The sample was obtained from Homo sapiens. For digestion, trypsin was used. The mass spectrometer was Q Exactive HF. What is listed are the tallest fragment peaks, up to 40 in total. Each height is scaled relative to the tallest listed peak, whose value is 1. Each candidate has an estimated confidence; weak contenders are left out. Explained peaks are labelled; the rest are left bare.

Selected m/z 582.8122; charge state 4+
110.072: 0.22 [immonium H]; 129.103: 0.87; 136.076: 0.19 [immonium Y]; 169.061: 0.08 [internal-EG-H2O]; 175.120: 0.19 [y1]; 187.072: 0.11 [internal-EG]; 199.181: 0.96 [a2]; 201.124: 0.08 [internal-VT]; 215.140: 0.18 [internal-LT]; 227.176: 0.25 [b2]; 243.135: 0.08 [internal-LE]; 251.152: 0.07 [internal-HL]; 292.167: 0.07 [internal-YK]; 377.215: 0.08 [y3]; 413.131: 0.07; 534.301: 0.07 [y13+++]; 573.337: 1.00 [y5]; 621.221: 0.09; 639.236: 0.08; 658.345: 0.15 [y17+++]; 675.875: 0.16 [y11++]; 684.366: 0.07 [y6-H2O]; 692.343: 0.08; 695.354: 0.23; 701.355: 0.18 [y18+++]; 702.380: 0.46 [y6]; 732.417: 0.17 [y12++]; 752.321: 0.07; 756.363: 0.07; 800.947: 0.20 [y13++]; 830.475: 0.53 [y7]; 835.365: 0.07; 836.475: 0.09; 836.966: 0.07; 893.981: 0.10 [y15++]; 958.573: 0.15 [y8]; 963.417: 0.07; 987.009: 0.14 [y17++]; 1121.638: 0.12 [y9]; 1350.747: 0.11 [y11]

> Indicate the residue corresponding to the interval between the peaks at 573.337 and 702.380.
Here the gap is 129.043, a match for glutamate (E) with its residue mass of 129.043.

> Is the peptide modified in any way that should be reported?
Nope.

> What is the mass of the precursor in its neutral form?
2327.220 Da, calculated as (m/z − 1.00728) × 4.

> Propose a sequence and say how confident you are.
LLEGEDAHLTQYKKEPVTTR
Assignment confidence: 99%
Alternatives: none found

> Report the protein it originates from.
Keratin, type I cytoskeletal 17 (KRT17, Q04695), residues 387 to 406.

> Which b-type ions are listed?
b2.